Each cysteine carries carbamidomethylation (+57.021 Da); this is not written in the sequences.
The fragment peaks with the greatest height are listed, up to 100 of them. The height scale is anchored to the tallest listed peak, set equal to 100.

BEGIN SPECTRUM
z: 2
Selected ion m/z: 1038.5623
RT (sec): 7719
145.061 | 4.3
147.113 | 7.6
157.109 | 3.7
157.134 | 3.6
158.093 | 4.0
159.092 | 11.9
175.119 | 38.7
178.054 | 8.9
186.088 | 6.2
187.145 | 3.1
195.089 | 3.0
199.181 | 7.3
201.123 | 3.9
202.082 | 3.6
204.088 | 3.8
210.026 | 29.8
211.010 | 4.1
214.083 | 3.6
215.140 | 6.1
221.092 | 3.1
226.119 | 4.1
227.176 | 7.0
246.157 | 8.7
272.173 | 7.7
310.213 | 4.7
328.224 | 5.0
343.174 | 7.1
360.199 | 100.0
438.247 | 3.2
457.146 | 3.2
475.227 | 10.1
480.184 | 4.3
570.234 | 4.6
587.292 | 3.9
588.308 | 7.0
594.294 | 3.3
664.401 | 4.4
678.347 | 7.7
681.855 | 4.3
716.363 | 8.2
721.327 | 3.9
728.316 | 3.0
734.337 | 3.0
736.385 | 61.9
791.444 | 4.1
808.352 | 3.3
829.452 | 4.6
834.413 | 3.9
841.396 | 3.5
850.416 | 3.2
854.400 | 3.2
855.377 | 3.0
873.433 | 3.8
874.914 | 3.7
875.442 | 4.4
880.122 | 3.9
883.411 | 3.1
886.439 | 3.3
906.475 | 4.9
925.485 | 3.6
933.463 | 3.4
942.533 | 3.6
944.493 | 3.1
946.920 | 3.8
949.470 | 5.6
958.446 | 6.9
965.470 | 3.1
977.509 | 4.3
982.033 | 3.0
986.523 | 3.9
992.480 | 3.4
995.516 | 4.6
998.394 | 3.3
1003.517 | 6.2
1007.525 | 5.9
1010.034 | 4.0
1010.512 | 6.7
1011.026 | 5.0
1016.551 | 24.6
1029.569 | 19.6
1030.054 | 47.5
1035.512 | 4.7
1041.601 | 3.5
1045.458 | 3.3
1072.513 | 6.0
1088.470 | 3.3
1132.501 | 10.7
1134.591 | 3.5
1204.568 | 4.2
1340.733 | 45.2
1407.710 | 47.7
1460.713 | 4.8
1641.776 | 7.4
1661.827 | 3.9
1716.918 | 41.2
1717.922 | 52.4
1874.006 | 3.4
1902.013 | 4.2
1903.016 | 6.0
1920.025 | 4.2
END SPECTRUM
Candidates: {"ILTATVDNANVLLQIDNAR plus a sodium ion in place of a proton (+21.982 Da), site not determined": "probable"}
From protein: Keratin, type I cytoskeletal 14 (KRT14, P02533) | Position in protein: 176-194 | Species: Homo sapiens | Measured neutral mass: 2075.110 Da
What each peak is:
360.199  y3
736.385  b7
1717.922  b16 M+1
1030.054  parent-NH3^2+
1340.733  y12
1716.918  b16
175.119  y1
1029.569  parent-H2O^2+
475.227  y4
246.157  y2
716.363  y6
199.181  a2
343.174  y3-NH3
588.308  y5
227.176  b2
186.088  int NA
215.140  int LT
1903.016  b18 M+1
328.224  b3
1460.713  y13-NH3
1035.512  b10
310.213  b3-H2O
829.452  y7
1902.013  b18
158.093  y1-NH3
201.123  int TV
157.109  y1-H2O
925.485  y17^2+
942.533  y8
1041.601  y9
1134.591  b11
1874.006  a18
850.416  b8
187.145  int LT-CO

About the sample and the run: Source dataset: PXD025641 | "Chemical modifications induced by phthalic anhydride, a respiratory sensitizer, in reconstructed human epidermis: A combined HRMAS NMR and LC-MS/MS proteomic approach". Sample origin: Homo sapiens. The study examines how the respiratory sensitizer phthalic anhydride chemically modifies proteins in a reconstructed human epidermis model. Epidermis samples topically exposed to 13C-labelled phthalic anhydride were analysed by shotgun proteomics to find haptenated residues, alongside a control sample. Sample details: material: reconstructed human epidermis. Protease for the digest: trypsin. Instrument of acquisition: Q Exactive HF.